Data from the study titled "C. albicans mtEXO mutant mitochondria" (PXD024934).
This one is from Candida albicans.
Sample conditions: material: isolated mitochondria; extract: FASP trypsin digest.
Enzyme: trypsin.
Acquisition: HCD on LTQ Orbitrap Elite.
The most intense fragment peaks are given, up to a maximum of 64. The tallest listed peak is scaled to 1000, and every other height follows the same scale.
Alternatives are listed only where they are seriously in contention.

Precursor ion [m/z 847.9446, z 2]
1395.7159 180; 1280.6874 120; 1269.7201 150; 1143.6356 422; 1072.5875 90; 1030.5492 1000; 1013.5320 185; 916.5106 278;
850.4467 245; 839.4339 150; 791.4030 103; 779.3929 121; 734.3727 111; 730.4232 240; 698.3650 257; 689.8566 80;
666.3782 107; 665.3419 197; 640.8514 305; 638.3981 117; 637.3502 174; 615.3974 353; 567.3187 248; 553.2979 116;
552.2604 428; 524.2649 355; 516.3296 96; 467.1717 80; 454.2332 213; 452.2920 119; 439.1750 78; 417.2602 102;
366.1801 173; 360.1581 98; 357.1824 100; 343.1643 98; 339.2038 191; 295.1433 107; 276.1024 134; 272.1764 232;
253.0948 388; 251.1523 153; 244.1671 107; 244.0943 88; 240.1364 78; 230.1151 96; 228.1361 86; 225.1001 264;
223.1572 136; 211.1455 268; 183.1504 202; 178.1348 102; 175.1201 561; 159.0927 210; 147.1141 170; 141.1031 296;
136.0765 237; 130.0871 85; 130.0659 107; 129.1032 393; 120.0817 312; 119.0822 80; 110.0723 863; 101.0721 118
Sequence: LWDHINWDVVNKR
Match probability: 99%
Mods: none; Molecular formula: C78H115N23O20; Mass error: +3.4 ppm; Share of listed intensity explained: 62%; Protein's organism: Candida albicans; Observed mass: 1693.875 Da
What each peak is: y8 1030.5492 | immonium H 110.0723 | y1 175.1201 | b4 552.2604 | y9 1143.6356 | internal DH 253.0948 | a4 524.2649 | y5 615.3974 | y10++ 640.8514 | y7 916.5106 | internal DH-CO 225.1001 | y11++ 698.3650 | y6 730.4232 | a2 272.1764 | immonium W 159.0927 | b5 665.3419 | y8-NH3 1013.5320 | y11 1395.7159 | a5 637.3502 | internal DHI 366.1801 | internal HI 251.1523 | prec-NH3++ 839.4339 | internal HI-CO 223.1572 | b6 779.3929 | y10 1280.6874 | y12++ 791.4030 | y3 417.2602 | y4 516.3296 | internal IN 228.1361 | y11-NH3++ 689.8566 | internal WDH 439.1750